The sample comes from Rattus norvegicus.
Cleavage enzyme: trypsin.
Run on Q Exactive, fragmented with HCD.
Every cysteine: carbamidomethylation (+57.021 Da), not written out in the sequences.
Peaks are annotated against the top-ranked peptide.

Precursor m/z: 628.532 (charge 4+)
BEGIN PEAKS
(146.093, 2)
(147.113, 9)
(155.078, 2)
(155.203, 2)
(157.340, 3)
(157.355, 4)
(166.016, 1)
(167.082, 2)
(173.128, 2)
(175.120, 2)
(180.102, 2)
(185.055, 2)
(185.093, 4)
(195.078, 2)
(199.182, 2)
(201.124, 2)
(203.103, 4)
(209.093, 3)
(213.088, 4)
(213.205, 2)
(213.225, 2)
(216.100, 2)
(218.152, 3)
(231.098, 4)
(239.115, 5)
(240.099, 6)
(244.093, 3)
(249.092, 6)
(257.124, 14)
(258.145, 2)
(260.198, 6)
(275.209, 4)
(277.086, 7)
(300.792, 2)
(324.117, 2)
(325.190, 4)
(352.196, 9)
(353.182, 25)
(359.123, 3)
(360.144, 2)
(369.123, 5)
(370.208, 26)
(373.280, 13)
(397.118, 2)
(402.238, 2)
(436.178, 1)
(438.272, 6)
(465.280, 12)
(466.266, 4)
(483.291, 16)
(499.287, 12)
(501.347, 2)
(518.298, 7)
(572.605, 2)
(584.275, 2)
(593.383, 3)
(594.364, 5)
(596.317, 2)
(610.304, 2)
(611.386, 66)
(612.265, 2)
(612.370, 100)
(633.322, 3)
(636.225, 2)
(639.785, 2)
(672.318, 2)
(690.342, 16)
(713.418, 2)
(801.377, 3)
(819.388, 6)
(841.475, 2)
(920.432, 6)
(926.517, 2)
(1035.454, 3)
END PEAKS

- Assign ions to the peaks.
  147.11 y1 +K
275.21 y2 +K
518.30 y5 +GGE
633.32 y6 +D
690.34 y7 +G
819.39 y8 +E
920.43 y9 +T
1035.45 y10 +D
639.79 y12^2 +NE
277.09 b2 +M(+15.99)E
636.23 b5 +TEE
801.38 y8-18
213.09 b2-64
249.09 a2

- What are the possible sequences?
  * M(+15.99)ETEEVKEQINEDTEGDGGEKK (99%)

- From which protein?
  High mobility group nucleosome-binding domain-containing protein 5 (Hmgn5, B4F777), residues 92 to 113; number of other genes with the same peptide: 3.

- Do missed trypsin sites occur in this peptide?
  2, namely after K7 and K21.

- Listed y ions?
  y1, y2, y5, y6, y7, y8, y9, y10 and y12.

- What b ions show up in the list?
  b2 and b5.